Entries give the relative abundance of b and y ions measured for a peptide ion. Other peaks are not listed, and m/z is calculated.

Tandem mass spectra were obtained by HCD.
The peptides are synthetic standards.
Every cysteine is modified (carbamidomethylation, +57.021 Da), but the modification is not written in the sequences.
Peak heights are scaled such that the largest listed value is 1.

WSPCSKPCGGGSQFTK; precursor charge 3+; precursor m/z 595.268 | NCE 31
BEGIN PEAKS
  147.113[0.07] (y1)
  248.160[0.09] (y2)
  274.119[0.18] (b2)
  395.229[0.04] (y3)
  519.737[0.16] (y10^2)
  523.287[0.01] (y4)
  559.231[0.01] (b10^2)
  583.785[0.04] (y11^2)
  627.301[0.16] (y12^2)
  667.341[0.01] (y6)
  707.316[0.41] (y13^2)
  724.362[0.03] (y7)
  755.842[1.00] (y14^2)
  781.384[0.11] (y8)
  799.359[0.19] (y15^2)
  941.415[0.05] (y9)
  1038.467[0.50] (y10)
  1117.455[0.01] (b10)
  1166.562[0.04] (y11)
  1253.594[0.05] (y12)
END PEAKS

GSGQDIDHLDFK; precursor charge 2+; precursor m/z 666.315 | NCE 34
BEGIN PEAKS
  145.061[0.16] (b2)
  147.113[0.39] (y1)
  202.082[0.01] (b3)
  294.181[1.00] (y2)
  330.141[0.04] (b4)
  387.693[0.01] (y6^2)
  409.208[0.24] (y3)
  444.235[0.01] (y7^2)
  445.168[0.07] (b5)
  501.748[0.02] (y8^2)
  522.292[0.17] (y4)
  558.252[0.02] (b6)
  565.777[0.01] (y9^2)
  594.288[0.27] (y10^2)
  637.804[0.04] (y11^2)
  659.351[0.30] (y5)
  673.279[0.01] (b7)
  774.378[0.30] (y6)
  810.338[0.08] (b8)
  887.462[0.17] (y7)
  923.422[0.06] (b9)
  1002.489[0.32] (y8)
  1038.449[0.22] (b10)
  1130.548[0.01] (y9)
  1185.517[0.02] (b11)
  1187.569[0.05] (y10)
END PEAKS

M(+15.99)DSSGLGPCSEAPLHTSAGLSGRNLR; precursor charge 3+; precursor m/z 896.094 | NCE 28
BEGIN PEAKS
  175.119[0.05] (y1)
  263.070[0.19] (b2)
  350.102[0.05] (b3)
  436.757[0.06] (y8^2)
  515.791[0.07] (y10^2)
  566.315[0.08] (y11^2)
  634.845[0.08] (y12^2)
  739.913[0.22] (y14^2)
  775.432[0.11] (y15^2)
  839.953[0.09] (y16^2)
  883.469[0.16] (y17^2)
  963.484[0.06] (y18^2)
  1012.011[0.61] (y19^2)
  1040.521[1.00] (y20^2)
  1097.063[0.10] (y21^2)
  1125.574[0.29] (y22^2)
  1169.090[0.20] (y23^2)
  1212.606[0.08] (y24^2)
END PEAKS

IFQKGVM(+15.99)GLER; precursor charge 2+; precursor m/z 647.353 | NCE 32
BEGIN PEAKS
  175.119[0.19] (y1)
  261.160[0.31] (b2)
  304.162[0.04] (y2)
  389.218[0.18] (b3)
  417.246[0.01] (y3)
  453.247[0.30] (y8^2)
  474.267[0.17] (y4)
  517.277[0.17] (y9^2)
  560.297[0.02] (b10^2)
  574.335[0.05] (b5)
  590.811[0.57] (y10^2)
  621.302[0.17] (y5)
  673.403[0.04] (b6)
  720.371[0.11] (y6)
  777.392[1.00] (y7)
  820.439[0.01] (b7)
  877.460[0.01] (b8)
  905.487[0.52] (y8)
  990.544[0.01] (b9)
  1033.546[0.26] (y9)
  1119.587[0.01] (b10)
  1180.614[0.04] (y10)
END PEAKS

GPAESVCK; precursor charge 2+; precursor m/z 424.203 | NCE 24
BEGIN PEAKS
  147.113[0.16] (y1)
  155.081[0.46] (b2)
  226.119[0.27] (b3)
  307.143[0.31] (y2)
  395.692[0.28] (y7^2)
  406.212[0.16] (y3)
  493.244[0.53] (y4)
  622.286[0.30] (y5)
  693.324[1.00] (y6)
END PEAKS

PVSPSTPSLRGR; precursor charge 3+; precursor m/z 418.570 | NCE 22
BEGIN PEAKS
  175.119[0.01] (y1)
  197.128[0.13] (b2)
  232.140[0.01] (y2)
  284.160[0.07] (b3)
  343.209[0.02] (y6^2)
  388.242[0.01] (y3)
  393.733[0.01] (y7^2)
  437.249[0.01] (y8^2)
  485.775[0.27] (y9^2)
  529.291[1.00] (y10^2)
  578.825[0.18] (y11^2)
  685.410[0.01] (y6)
END PEAKS

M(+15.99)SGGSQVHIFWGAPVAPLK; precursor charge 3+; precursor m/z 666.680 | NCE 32
BEGIN PEAKS
  147.113[0.27] (y1)
  235.075[0.32] (b2)
  260.197[0.12] (y2)
  292.096[0.03] (b3)
  312.708[0.29] (y6^2)
  357.250[1.00] (y3)
  400.671[0.21] (b8^2)
  428.287[0.38] (y4)
  457.213[0.07] (b9^2)
  469.777[0.02] (y9^2)
  527.355[0.05] (y5)
  530.748[0.01] (b10^2)
  543.311[0.13] (y10^2)
  564.208[0.01] (b6)
  624.408[0.72] (y6)
  652.298[0.06] (b12^2)
  663.277[0.11] (b7)
  668.382[0.14] (y12^2)
  687.817[0.04] (b13^2)
  695.445[0.12] (y7)
  717.916[0.03] (y13^2)
  736.343[0.05] (b14^2)
  752.466[0.48] (y8)
  781.946[0.02] (y14^2)
  800.336[0.06] (b8)
  821.396[0.02] (b16^2)
  825.462[0.07] (y15^2)
  853.972[0.08] (y16^2)
  882.483[0.25] (y17^2)
  913.420[0.06] (b9)
  925.999[0.19] (y18^2)
  938.546[0.36] (y9)
  1060.488[0.05] (b10)
  1085.614[0.49] (y10)
  1198.698[0.15] (y11)
  1335.757[0.09] (y12)
  1374.626[0.03] (b13)
END PEAKS

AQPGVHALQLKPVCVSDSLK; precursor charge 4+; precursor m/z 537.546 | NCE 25
BEGIN PEAKS
  147.113[0.01] (y1)
  200.103[0.11] (b2)
  295.656[0.01] (b6^2)
  297.156[0.01] (b3)
  331.174[0.01] (b7^2)
  347.229[0.02] (y3)
  496.281[0.01] (y13^3)
  500.610[0.01] (b14^3)
  502.758[0.04] (y9^2)
  519.961[0.01] (y14^3)
  549.288[0.02] (y5)
  565.647[0.02] (y15^3)
  566.805[0.01] (y10^2)
  590.305[0.01] (b6)
  598.670[0.01] (y16^3)
  617.677[0.06] (y17^3)
  623.347[0.01] (y11^2)
  648.356[0.01] (y6)
  650.028[1.00] (y18^3)
  667.691[0.01] (b19^3)
  687.376[0.02] (y12^2)
  692.714[0.30] (y19^3)
  743.919[0.01] (y13^2)
  774.426[0.01] (b8)
  779.437[0.02] (y14^2)
  808.387[0.01] (y7)
  847.967[0.02] (y15^2)
  907.455[0.01] (y8)
  926.011[0.01] (y17^2)
  974.538[0.01] (y18^2)
  1004.508[0.04] (y9)
END PEAKS

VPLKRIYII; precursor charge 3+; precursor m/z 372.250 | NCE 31
BEGIN PEAKS
  132.102[1.00] (y1)
  197.128[0.17] (b2)
  245.186[0.14] (y2)
  435.782[0.10] (b7^2)
  508.337[0.20] (y8^2)
  594.409[0.08] (b5)
  677.434[0.08] (y5)
  805.529[0.62] (y6)
  870.556[0.17] (b7)
  918.614[0.50] (y7)
END PEAKS